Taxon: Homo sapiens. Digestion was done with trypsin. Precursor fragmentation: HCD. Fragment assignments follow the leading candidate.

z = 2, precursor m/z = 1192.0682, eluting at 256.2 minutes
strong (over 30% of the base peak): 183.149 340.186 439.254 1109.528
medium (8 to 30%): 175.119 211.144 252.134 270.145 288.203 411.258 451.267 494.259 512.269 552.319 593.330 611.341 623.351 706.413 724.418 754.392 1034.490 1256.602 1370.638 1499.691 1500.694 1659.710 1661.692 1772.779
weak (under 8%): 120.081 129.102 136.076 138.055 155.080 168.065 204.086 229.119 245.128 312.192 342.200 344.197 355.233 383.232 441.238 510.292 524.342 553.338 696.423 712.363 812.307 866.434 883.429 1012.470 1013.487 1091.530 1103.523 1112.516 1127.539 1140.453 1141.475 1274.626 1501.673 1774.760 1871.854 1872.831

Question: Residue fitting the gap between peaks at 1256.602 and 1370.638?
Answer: Difference 114.036, in line with asparagine (N) (residue mass 114.043).

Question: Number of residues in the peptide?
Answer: 20 residues in total.

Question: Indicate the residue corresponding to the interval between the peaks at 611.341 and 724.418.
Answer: Observed 113.077, residue mass 113.084, matched to leucine or isoleucine (L/I).

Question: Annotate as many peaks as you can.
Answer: imm F at 120.081; imm Y at 136.076; b2-H2O+ at 155.080; y1+ at 175.119; int PI-CO at 183.149; int PI at 211.144; int EV at 229.119; int FP at 245.128; b3-H2O+ at 252.134; b3+ at 270.145; y2+ at 288.203; int TPI at 312.192; int PIE at 340.186; int IEV at 342.200; a4+ at 355.233; b4+ at 383.232; int PIEV at 439.254; y3+ at 451.267; b5-H2O+ at 494.259; b5+ at 512.269; y4+ at 552.319; b6-H2O+ at 593.330; b6+ at 611.341; y5+ at 623.351; b7-H2O+ at 706.413; b7+ at 724.418; y6+ at 754.392; b8-H2O+ at 866.434; y7+ at 883.429; y8+ at 1012.470; b9+ at 1013.487; y9-H2O+ at 1091.530; y9+ at 1109.528; b10+ at 1127.539; y10+ at 1256.602; b11+ at 1274.626; y11+ at 1370.638; y12+ at 1499.691; b13+ at 1500.694; y13+ at 1659.710; y14+ at 1772.779; y15+ at 1871.854

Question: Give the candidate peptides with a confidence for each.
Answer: ATPIEVLC(cam)ENFPEEMATYLR
ID confidence: near certain, 99%

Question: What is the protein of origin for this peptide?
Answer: Casein kinase I isoform gamma-2 (CSNK1G2, P78368), residues 273 to 292.